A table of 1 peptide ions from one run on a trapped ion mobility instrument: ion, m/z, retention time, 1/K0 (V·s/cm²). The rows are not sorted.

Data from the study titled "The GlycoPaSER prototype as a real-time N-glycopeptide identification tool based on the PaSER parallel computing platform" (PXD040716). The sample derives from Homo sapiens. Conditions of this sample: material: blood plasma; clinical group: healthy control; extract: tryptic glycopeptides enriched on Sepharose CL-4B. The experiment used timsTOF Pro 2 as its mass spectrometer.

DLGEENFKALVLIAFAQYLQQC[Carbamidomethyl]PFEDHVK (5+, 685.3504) RT 16.1 min; 1/K0 = 0.965